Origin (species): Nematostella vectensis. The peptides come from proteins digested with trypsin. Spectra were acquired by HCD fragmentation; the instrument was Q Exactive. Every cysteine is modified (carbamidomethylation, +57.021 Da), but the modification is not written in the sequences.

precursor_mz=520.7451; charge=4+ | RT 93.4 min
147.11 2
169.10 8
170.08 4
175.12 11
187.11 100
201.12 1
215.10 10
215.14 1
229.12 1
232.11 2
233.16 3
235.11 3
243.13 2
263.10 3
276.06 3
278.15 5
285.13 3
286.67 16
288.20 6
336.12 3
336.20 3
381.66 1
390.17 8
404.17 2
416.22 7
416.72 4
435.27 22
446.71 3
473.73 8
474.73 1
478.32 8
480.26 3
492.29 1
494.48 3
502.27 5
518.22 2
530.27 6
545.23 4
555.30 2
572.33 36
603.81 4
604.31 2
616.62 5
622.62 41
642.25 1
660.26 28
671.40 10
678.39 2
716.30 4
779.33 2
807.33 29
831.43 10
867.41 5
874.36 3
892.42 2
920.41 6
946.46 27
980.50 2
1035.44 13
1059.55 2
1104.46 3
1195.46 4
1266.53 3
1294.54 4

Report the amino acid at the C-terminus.
The residue is arginine (R).

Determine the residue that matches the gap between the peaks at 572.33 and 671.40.
The residue matching the gap of 99.07 is valine (V), residue mass 99.07.

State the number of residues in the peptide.
Residues: 17.

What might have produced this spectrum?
{"DVGSRDEDFIDCVHFIR": 0.99}

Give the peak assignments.
  187.11 a(2)
  622.62 y(15)+++
  572.33 y(4)
  946.46 y(7)
  435.27 y(3)
  286.67 y(4)++
  175.12 y(1)
  671.40 y(5)
  831.43 y(6)
  215.10 b(2)
  473.73 y(7)++
  530.27 y(8)++
  288.20 y(2)
  278.15 y(4)-NH3++
  336.20 y(5)++
  235.11 int. DF-CO
  263.10 int. DF
  874.36 b(8)
  285.13 int. HF
  276.06 int. DC
  555.30 y(4)-NH3
  201.12 int. ID-CO
  229.12 int. ID

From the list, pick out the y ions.
y1, y2, y3, y4, y5, y6, y7, y8 and y15.

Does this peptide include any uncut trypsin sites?
1, after R5.

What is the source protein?
Alanine--glyoxylate aminotransferase (NEMVEDRAFT_v1g170730, A7SHM7), residues 73 to 89.